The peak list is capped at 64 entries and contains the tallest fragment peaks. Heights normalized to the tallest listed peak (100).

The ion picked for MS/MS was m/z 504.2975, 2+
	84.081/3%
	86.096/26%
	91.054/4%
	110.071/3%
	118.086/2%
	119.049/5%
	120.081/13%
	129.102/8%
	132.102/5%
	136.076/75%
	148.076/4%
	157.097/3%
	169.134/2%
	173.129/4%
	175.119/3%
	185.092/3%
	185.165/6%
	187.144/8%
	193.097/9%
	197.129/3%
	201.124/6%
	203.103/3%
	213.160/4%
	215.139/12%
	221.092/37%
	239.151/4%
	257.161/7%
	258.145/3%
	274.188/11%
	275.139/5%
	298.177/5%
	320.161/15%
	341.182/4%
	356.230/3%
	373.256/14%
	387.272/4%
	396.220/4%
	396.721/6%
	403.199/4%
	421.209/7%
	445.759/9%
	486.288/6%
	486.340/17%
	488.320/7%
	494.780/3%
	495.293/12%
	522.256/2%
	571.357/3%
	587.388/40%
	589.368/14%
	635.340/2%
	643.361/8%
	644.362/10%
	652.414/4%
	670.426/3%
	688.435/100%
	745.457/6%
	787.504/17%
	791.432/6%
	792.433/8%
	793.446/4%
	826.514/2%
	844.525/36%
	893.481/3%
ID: YGVTTIVRV
ID confidence: 60%
Also possible: YGVTTLVRV (40%)
Measured neutral mass: 1006.580 Da
Marked peaks, assuming the first:
  688.435 y6
  136.076 imm Y
  587.388 y5
  221.092 b2
  844.525 y8
  86.096 imm L/I
  486.340 y4
  787.504 y7
  320.161 b3
  373.256 y3
  495.293 precursor-H2O^2+
  215.139 internal TI
  274.188 y2
  193.097 a2
  445.759 b8^2+
  187.144 internal TI-CO
  129.102 internal GV-CO
  421.209 b4
  257.161 y2-NH3
  185.165 internal IV-CO
  201.124 internal VT
  213.160 internal IV
  173.129 internal VT-CO
  403.199 b4-H2O
  258.145 internal GVT
  185.092 internal TT-H2O
  157.097 internal GV
  197.129 internal TI-H2O
  356.230 y3-NH3
  203.103 internal TT
  670.426 y6-H2O
  635.340 b6
  118.086 y1
  522.256 b5
  826.514 y8-H2O

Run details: The biological material was derived from Homo sapiens. Experimental condition: run type: fraction series; strain: SK-N-MC expressing HLA-A*02:01; material: cells; health: Ewing sarcoma; treatment: interferon gamma; dose: 100 IU/mL; time: 24 h; extract: HLA class I peptides (bb7.2 immunoprecipitation); fraction: 1. Digestion enzyme: none used. The measurements used Orbitrap Fusion as the mass spectrometer and HCD for fragmentation.